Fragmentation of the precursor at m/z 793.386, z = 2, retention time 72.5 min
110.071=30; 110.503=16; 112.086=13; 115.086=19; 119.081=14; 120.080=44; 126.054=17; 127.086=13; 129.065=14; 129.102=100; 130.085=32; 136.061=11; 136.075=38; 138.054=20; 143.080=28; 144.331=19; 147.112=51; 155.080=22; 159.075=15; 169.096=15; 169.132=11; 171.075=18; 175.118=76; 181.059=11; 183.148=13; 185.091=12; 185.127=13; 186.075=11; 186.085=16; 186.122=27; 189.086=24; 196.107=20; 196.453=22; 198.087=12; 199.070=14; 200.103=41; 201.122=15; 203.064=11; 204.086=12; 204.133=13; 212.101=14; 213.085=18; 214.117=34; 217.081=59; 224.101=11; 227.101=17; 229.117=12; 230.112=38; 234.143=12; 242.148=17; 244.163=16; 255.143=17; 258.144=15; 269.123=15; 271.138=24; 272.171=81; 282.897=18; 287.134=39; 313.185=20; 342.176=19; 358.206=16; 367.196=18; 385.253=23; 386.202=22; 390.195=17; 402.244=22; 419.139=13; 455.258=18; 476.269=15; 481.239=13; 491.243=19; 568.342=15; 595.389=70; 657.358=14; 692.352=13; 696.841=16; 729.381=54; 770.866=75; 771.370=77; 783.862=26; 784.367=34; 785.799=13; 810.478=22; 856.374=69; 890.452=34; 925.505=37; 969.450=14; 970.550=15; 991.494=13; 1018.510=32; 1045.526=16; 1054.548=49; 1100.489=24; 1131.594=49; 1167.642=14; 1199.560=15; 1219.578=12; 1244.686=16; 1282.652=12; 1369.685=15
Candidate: SESDLEDSQPIIPR [near certain]
Theoretical neutral mass: 1584.7631 Da
Matched intensity: 21%
From protein: DNA topoisomerase 2 (TOP2B, A0A671W9N2)
Organism: Sparus aurata
Observed mass: 1584.757 Da
Residues whose order the peaks leave open: S1-E2, S8-Q9, P10-I11
Identified fragments:
- y2, 272.171
- y1, 175.118
- y5, 595.389
- b2, 217.081
- y9, 1054.548
- y8, 925.505
- a2, 189.086
- y3, 385.253
- y7, 810.478
- y2-NH3, 255.143
- y12, 1369.685
- b2-H2O, 199.070
- immonium R-NH3, 112.086
- b4, 419.139
- y11, 1282.652

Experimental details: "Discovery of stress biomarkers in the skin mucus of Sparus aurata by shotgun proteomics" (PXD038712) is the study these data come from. The sample material stems from Sparus aurata. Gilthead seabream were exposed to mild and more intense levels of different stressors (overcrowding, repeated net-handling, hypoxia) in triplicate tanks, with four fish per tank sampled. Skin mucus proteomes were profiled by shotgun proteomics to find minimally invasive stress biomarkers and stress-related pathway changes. The sample: material: skin mucus; treatment: hypoxia. Enzyme used for proteolysis: trypsin. Instrument for these spectra: Q Exactive.